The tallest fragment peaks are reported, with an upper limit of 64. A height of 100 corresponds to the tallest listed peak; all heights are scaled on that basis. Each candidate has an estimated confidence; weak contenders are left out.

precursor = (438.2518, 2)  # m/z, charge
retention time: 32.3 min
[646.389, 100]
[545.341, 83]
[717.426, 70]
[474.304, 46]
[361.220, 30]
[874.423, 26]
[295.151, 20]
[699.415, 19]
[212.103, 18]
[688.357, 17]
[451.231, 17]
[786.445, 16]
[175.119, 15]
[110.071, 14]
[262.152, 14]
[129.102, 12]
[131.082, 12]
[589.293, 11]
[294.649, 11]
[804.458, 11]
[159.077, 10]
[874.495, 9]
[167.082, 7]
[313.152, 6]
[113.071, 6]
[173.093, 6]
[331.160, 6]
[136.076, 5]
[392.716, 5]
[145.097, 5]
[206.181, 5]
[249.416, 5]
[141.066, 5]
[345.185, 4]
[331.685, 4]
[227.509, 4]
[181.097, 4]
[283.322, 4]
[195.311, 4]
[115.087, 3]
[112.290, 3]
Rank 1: ASATALVSR
Confidence in the match: very strong, 99%
Calculated monoisotopic mass: 874.4872 Da | Mass error: +2.1 ppm | Share of listed intensity explained: 70% | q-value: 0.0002 | Protein: Transcriptional repressor p66-alpha (GATAD2A, Q86YP4) | Protein positions: 555-563 | Observed mass: 874.489 Da | Residues whose order the peaks leave open: none
Assigned peaks:
[646.389, 100] (y6)
[545.341, 83] (y5)
[717.426, 70] (y7)
[474.304, 46] (y4)
[361.220, 30] (y3)
[874.423, 26] (?)
[295.151, 20] (?)
[699.415, 19] (y7-H2O)
[212.103, 18] (b3-H2O)
[688.357, 17] (?)
[451.231, 17] (?)
[786.445, 16] (y8-H2O)
[175.119, 15] (y1)
[110.071, 14] (?)
[262.152, 14] (y2)
[129.102, 12] (?)
[131.082, 12] (a2)
[589.293, 11] (?)
[294.649, 11] (?)
[804.458, 11] (y8)
[159.077, 10] (b2)
[874.495, 9] (?)
[167.082, 7] (?)
[313.152, 6] (b4-H2O)
[113.071, 6] (?)
[173.093, 6] (int. AT)
[331.160, 6] (b4)
[136.076, 5] (?)
[392.716, 5] (?)
[145.097, 5] (int. AT-CO)
[206.181, 5] (?)
[249.416, 5] (?)
[141.066, 5] (b2-H2O)
[345.185, 4] (?)
[331.685, 4] (?)
[227.509, 4] (?)
[181.097, 4] (?)
[283.322, 4] (?)
[195.311, 4] (?)
[115.087, 3] (?)
[112.290, 3] (?)

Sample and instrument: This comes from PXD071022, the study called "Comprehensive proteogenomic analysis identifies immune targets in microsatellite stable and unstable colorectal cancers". Organism: Homo sapiens. Experimental condition: material: primary tumor tissue (colon); clinical group: colorectal adenocarcinoma; extract: HLA class I peptides (W6/32 immunoprecipitation). The spectra come from peptides that were not subjected to protease digestion. Analysis was carried out on Orbitrap Ascend.